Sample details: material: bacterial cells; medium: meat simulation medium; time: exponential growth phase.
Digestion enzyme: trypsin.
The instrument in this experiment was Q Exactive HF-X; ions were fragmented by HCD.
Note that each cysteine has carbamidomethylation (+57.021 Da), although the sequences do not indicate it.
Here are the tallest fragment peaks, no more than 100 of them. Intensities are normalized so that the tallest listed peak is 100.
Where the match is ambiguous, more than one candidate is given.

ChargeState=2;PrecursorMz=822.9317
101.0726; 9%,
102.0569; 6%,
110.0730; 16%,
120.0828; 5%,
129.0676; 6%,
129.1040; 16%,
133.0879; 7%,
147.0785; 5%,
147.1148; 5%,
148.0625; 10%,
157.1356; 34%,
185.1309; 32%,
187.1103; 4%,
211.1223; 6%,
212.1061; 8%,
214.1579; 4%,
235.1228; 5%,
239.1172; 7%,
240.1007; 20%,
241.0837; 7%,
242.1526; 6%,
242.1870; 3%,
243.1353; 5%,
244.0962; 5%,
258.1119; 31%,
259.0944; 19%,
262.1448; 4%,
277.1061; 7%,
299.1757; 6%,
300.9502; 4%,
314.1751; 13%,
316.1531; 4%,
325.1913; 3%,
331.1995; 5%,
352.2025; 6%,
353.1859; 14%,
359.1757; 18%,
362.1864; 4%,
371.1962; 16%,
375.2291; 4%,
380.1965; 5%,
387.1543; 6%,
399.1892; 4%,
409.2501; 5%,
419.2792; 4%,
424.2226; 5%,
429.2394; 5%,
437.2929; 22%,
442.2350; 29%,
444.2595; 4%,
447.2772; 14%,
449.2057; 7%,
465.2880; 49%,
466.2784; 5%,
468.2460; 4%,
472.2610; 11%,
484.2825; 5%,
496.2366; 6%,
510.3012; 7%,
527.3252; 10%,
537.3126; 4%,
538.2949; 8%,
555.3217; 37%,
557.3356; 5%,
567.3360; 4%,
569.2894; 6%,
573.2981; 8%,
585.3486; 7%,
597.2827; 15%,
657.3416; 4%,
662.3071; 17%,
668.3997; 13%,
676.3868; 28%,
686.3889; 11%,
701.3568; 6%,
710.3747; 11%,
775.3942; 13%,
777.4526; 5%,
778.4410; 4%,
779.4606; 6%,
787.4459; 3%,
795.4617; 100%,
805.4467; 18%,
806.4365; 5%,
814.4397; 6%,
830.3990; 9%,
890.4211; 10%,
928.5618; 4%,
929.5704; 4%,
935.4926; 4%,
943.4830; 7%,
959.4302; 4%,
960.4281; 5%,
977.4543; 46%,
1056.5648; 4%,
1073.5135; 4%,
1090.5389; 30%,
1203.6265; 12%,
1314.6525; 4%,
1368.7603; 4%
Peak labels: 148.0625: y1+, 277.1061: y2+, 662.3071: y5+, 775.3942: y6+, 890.4211: y7+, 977.4543: y8+, 1090.5389: y9+, 1203.6265: y10+, 185.1309: b2+, 314.1751: b3+, 442.2350: b4+, 555.3217: b5+, 668.3997: b6+, 1368.7603: b12+, 259.0944: y2-H2O+, 387.1543: y3-H2O+, 960.4281: y8-NH3+, 1073.5135: y9-NH3+, 1314.6525: y11-NH3+, 657.3416: y11-H2O++, 424.2226: b4-H2O+, 537.3126: b5-H2O+, 538.2949: b5-NH3+, 157.1356: a2+, 527.3252: a5+, 316.1531: int. ISD, 353.1859: int. IEQ-H2O, 371.1962: int. IEQ, 429.2394: int. LISD, 484.2825: int. IEQL, 101.0726: immonium Q, 102.0569: immonium E
Best match: AIEQLISDLKEQEE (secure, 99%)
PTMs: none; Monoisotopic mass: 1643.8254 Da; Backbone bonds with an ion: 10 of 13; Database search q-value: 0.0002; Source protein: UDP-N-acetylmuramoylalanine--D-glutamate ligase (murD, A0AAW9K2X2); Location: 447-460; Taxon: Carnobacterium maltaromaticum; Residues whose order the peaks leave open: A1-I2, K10-Q12